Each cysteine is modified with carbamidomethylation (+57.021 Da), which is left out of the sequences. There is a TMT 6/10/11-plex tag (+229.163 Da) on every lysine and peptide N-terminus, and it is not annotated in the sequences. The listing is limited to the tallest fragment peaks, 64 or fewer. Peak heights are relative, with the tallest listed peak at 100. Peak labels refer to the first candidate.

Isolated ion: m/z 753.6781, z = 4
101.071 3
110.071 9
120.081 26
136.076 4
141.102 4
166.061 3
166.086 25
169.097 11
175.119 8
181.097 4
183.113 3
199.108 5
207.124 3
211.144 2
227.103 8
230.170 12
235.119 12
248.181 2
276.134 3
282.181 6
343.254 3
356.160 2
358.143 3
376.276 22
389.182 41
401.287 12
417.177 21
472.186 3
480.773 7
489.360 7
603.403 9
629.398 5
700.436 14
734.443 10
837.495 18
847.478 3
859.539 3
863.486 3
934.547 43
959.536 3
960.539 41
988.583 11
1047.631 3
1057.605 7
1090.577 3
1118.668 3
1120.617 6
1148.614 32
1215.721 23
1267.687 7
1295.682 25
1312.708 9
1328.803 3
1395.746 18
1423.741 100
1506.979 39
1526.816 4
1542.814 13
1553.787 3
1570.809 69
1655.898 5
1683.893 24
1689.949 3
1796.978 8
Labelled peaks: 175.119 [y1 +R] | 401.287 [y3 +LL] | 629.398 [y5 +ID] | 700.436 [y6 +A] | 837.495 [y7 +H] | 934.547 [y8 +P] | 1047.631 [y9 +L] | 1118.668 [y10 +A] | 1215.721 [y11 +P] | 1328.803 [y12 +L] | 859.539 [b4] | 988.583 [b5 +E] | 1148.614 [b6 +C] | 1295.682 [b7 +F] | 1423.741 [b8 +Q] | 1570.809 [b9 +F] | 1683.893 [b10 +I] | 1796.978 [b11 +L] | 1553.787 [b9-NH3] | 1120.617 [a6] | 1267.687 [a7] | 1395.746 [a8] | 1542.814 [a9] | 1655.898 [a10] | 141.102 [internal PA-CO] | 169.097 [internal PA] | 207.124 [internal PH-CO] | 211.144 [internal LP] | 235.119 [internal PH] | 276.134 [internal FQ] | 282.181 [internal LPA] | 101.071 [immonium Q] | 110.071 [immonium H] | 120.081 [immonium F] | 230.170 [intact tag]
Assignment: KGSQECFQFILPALPHAIDLLR
P(correct): 0.99
Mods: only the fixed ones
Formula: C133[13C]8H225N33[15N]2O35S
Calculated mass: 3010.6832 Da
Precursor error: +0.0 ppm
Share of listed intensity explained: 65%
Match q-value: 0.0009
From protein: Gephyrin (GPHN, Q9NQX3)
Organism: Homo sapiens
Order not fixed by the main ion series: K1-Q4, I18-D19

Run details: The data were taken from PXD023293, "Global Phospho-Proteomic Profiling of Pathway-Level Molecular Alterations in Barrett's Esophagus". Species of origin: Homo sapiens. For digestion, trypsin was used. Instrument | Q Exactive HF-X. Charge deconvolution was applied to those fragments whose charge was readable.